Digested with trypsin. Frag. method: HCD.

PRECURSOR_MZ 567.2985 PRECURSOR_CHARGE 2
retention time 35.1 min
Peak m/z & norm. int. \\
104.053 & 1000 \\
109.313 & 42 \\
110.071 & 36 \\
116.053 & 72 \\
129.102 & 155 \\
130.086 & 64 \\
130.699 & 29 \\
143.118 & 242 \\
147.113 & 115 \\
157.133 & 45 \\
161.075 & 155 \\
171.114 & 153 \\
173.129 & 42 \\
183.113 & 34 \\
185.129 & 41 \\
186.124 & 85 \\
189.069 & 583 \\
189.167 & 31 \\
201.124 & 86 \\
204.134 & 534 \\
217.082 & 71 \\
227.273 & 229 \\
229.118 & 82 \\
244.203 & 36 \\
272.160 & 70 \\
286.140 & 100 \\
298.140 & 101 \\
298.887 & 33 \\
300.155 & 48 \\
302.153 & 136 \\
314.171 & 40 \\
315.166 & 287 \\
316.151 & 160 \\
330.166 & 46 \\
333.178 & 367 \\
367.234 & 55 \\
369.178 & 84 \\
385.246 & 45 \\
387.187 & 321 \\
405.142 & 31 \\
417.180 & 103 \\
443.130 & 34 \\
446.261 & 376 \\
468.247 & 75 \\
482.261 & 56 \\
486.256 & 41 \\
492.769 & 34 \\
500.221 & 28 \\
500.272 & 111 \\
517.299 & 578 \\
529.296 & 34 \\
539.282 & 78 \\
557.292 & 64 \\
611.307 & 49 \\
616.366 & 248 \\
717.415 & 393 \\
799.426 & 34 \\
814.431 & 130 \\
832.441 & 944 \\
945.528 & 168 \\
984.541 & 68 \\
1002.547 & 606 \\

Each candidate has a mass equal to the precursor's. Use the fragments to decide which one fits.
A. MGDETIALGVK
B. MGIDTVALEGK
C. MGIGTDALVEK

Best fit: B
Looking at matched b and y ions, we get 4 for A, 13 for B and 6 for C.

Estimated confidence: almost certain, 99%
Fragment assignments: imm(M) = 104.053 | y1-18 = 129.102 | y1-17 = 130.086 | GI-28 internal = 143.118 | y1 = 147.113 | AL-28 internal = 157.133 | a2 = 161.075 | GI internal = 171.114 | TV-28 internal = 173.129 | TV-18 internal = 183.113 | AL internal = 185.129 | y2-18 = 186.124 | b2 = 189.069 | TV internal = 201.124 | y2 = 204.134 | DT internal = 217.082 | ID internal = 229.118 | TVA internal = 272.160 | GID internal = 286.140 | LEG internal = 300.155 | b3 = 302.153 | ALE internal = 314.171 | y3-18 = 315.166 | y3-17 = 316.151 | IDT internal = 330.166 | y3 = 333.178 | TVAL internal = 385.246 | GIDT internal = 387.187 | b4 = 417.180 | y4 = 446.261 | y10-18(2+) = 492.769 | b5-18 = 500.221 | y5-17 = 500.272 | y5 = 517.299 | y6 = 616.366 | y7 = 717.415 | y8-18 = 814.431 | y8 = 832.441 | y9 = 945.528 | y10-18 = 984.541 | y10 = 1002.547